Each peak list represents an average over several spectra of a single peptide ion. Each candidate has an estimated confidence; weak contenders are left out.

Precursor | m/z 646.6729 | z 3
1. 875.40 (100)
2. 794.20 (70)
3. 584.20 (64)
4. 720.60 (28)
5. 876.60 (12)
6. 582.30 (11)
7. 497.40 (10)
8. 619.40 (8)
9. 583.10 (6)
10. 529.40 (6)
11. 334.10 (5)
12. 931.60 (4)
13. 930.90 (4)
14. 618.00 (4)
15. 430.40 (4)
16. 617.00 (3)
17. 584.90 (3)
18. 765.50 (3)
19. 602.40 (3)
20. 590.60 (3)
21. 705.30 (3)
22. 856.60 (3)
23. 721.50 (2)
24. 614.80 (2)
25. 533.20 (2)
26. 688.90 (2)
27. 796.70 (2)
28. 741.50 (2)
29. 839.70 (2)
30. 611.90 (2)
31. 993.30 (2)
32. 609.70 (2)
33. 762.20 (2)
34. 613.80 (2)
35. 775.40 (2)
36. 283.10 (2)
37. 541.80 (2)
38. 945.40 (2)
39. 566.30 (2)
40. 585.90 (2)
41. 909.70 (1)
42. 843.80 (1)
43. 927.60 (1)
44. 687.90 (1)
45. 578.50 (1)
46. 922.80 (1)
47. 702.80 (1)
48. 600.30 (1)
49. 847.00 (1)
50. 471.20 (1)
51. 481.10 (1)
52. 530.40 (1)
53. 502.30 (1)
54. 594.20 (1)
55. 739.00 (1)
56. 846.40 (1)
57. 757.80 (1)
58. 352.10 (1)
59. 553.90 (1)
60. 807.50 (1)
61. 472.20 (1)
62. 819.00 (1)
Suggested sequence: STYFM(+15.99)EGIHDVIVGLLK 0.99
Peak annotations:
b3-H2O 334.10
y4 430.40
y9(2+) 497.40
y5 529.40
y5 iso1 530.40
y11(2+) 582.30
y15(3+) 584.20
b12(2+) 705.30
y13(2+) 720.60
y7 741.50
y14(2+) 794.20
y8 856.60
y15(2+) 875.40

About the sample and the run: Species: Schizosaccharomyces pombe. How were the ions fragmented? By CID. Fragment m/z values are accurate only to about 0.5.